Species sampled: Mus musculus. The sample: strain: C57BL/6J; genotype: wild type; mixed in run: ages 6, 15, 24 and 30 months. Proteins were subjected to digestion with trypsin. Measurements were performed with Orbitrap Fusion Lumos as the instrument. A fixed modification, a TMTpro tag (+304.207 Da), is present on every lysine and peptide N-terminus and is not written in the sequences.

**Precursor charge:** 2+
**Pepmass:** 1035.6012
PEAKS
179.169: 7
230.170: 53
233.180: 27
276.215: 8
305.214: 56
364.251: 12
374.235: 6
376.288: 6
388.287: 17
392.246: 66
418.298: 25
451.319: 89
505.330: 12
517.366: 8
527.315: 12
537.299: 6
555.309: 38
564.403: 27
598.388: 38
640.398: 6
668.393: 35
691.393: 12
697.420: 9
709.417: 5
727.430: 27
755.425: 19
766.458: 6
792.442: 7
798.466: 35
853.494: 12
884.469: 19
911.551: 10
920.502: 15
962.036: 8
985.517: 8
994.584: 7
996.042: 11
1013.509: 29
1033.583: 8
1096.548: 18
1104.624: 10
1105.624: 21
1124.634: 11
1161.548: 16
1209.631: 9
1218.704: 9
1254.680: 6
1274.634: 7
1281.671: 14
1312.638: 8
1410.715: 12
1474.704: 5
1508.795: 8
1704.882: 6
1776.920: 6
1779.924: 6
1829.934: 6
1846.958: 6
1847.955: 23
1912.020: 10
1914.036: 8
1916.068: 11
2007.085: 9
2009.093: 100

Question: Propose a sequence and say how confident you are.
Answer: {"SLGETQLALSSDLK": 0.99}

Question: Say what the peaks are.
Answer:
  451.319 y1
  392.246 b1
  305.214 tag ion
  564.403 y2
  920.502 b6
  505.330 b2
  853.494 y5
  691.393 b4
  364.251 a1
  1104.624 b8
  1033.583 b7
  792.442 b5
  766.458 y4

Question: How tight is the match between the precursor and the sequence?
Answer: Against the calculated m/z of 1035.6005, the error is +0.6 ppm.

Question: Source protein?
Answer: Cytoskeleton-associated protein 4 (Ckap4, Q8BMK4), residues 450 to 463.